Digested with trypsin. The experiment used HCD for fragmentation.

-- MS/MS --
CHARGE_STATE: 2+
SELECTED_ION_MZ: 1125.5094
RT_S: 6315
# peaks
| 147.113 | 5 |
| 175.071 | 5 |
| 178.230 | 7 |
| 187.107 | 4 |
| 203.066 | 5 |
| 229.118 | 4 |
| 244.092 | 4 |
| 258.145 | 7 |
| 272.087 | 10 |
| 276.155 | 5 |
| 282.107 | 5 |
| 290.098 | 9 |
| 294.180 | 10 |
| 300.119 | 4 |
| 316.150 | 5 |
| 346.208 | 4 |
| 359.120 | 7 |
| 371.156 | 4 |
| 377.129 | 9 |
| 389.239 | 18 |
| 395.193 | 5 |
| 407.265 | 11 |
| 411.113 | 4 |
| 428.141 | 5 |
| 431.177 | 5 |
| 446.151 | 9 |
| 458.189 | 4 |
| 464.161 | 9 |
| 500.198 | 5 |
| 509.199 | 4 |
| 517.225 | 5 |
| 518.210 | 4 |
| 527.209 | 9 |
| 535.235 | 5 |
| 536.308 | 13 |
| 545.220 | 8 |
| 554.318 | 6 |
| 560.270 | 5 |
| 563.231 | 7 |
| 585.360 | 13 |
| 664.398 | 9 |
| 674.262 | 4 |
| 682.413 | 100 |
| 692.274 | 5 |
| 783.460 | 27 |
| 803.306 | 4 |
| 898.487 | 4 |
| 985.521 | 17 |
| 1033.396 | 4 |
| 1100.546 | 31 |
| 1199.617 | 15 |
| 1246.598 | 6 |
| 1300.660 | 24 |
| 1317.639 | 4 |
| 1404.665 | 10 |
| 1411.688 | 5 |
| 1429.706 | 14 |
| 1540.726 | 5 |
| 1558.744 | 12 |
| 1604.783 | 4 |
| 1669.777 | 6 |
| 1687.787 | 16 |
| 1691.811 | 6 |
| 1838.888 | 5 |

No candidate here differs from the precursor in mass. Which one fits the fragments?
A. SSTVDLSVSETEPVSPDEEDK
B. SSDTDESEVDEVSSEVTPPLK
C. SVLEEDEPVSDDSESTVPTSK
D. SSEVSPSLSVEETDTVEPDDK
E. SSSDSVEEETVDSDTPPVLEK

Chosen: E (SSSDSVEEETVDSDTPPVLEK). b and y ions that find a matching peak: 2 for A, 5 for B, 2 for C, 2 for D and 19 for E.

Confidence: 0.99
Labelled peaks: 147.113 (y1); 276.155 (y2); 389.239 (y3); 585.360 (y5); 682.413 (y6); 783.460 (y7); 898.487 (y8); 985.521 (y9); 1100.546 (y10); 1199.617 (y11); 1300.660 (y12); 1429.706 (y13); 1558.744 (y14); 1687.787 (y15); 175.071 (b2); 377.129 (b4); 464.161 (b5); 563.231 (b6); 692.274 (b7); 258.145 (y2-18); 664.398 (y6-18); 1411.688 (y13-18); 1540.726 (y14-18); 1669.777 (y15-18); 244.092 (b3-18); 359.120 (b4-18); 446.151 (b5-18); 545.220 (b6-18); 674.262 (b7-18); 803.306 (b8-18); 1033.396 (b10-18); 535.235 (a6); 187.107 (int(SV)); 203.066 (int(SD)); 229.118 (int(VE)); 272.087 (int(SSD-18)); 290.098 (int(SSD)); 294.180 (int(PPV)); 316.150 (int(SVE)); 407.265 (int(PPVL)); 431.177 (int(DSVE)); 536.308 (int(PPVLE))